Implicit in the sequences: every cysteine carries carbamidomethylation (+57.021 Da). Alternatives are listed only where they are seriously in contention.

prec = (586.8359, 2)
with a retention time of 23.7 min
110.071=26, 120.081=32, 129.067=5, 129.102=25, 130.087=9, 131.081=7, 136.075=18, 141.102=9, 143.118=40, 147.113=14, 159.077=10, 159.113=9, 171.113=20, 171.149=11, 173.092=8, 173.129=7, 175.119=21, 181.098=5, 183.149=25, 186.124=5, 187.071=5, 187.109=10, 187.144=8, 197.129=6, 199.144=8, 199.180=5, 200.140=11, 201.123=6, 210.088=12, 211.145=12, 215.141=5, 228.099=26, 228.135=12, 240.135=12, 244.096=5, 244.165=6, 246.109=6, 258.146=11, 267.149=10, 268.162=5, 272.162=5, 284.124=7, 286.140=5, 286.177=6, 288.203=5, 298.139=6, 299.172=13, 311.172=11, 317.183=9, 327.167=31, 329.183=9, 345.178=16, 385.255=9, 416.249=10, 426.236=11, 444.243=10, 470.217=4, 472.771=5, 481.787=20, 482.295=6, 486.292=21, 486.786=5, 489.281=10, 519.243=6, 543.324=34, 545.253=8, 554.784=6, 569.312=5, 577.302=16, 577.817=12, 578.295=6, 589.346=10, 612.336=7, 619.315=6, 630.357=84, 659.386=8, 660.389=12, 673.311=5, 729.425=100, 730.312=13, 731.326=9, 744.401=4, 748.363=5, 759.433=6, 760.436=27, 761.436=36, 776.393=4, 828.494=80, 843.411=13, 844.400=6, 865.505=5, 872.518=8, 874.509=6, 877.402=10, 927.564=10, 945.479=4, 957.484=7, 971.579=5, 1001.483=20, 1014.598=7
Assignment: ASSVVVSGTPLR
Match probability: 99%
Lower-ranked matches: none
Modified residues: none; Precursor error: +1.0 ppm; Intensity explained: 29%; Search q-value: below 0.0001; Order taken from the database: A1-S2, V6-T9
Assigned peaks:
- 131.08: a2
- 159.08: b2
- 175.12: y1
- 228.10: b3-H2O
- 246.11: b3
- 286.18: int(SVV)
- 288.20: y2
- 317.18: a4
- 327.17: b4-H2O
- 345.18: b4
- 385.26: y3
- 416.25: a5
- 426.24: b5-H2O
- 444.24: b5
- 612.34: b7-H2O
- 729.43: y7
- 828.49: y8
- 927.56: y9
- 1014.60: y10

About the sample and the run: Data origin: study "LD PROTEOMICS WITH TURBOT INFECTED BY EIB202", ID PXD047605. This sample is of Scophthalmus maximus origin. Sample conditions: material: liver lipid droplets; time: 48 hours post-injection; treatment: PBS injection (control). Digestion: trypsin. Note that the data were acquired on Q Exactive HF with HCD fragmentation.